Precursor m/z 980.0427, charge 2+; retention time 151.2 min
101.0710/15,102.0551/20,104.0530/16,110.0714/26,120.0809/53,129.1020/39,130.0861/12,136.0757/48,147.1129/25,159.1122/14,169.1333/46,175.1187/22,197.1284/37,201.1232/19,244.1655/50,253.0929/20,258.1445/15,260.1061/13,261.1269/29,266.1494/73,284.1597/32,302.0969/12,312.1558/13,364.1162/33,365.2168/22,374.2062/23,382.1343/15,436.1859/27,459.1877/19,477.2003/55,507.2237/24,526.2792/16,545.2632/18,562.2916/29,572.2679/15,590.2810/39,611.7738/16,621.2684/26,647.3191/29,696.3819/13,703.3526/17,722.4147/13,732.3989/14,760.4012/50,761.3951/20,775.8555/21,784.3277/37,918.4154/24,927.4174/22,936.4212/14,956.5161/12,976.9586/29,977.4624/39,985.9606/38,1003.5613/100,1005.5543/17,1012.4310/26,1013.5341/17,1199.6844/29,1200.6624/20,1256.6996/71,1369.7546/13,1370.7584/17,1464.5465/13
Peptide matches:
- ISEM[Oxidation]LLGPVPPSFAFLPK, 99%
Modifications: oxidation on M4; Molecular formula: C94H147N19O24S; Monoisotopic mass: 1958.0587 Da; Share of listed intensity explained: 44%; Bond coverage: 9 of 17; Species: Homo sapiens; Observed mass: 1958.071 Da; Residues whose order the peaks leave open: I1-S2, E3-M4, P8-V9, P10-S12, F13-L16
Peaks accounted for:
mz,ion
102.0551,imm E
104.0530,imm M
120.0809,imm F
129.1020,y1-18
130.0861,y1-17
147.1129,y1
201.1232,b2
244.1655,y2
312.1558,b3-18
364.1162,SEM[Oxidation] internal
459.1877,b4-18
477.2003,b4
562.2916,a5
572.2679,b5-18
590.2810,b5
647.3191,PPSFAF internal
722.4147,y6
732.3989,a7
760.4012,b7
956.5161,b9
1003.5613,y9
1199.6844,y11
1256.6996,y12

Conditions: The analysed material came from Homo sapiens. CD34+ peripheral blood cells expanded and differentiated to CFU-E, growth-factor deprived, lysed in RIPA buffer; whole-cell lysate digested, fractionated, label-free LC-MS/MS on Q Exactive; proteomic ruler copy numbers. Conditions of this sample: strain: primary erythroid progenitor (CFU-E) cells; material: whole cell lysate; clinical group: healthy donor; treatment: unstimulated, growth factor deprived; method: label-free LC-MS/MS, Q Exactive. Protease used: trypsin. Fragmentation = HCD.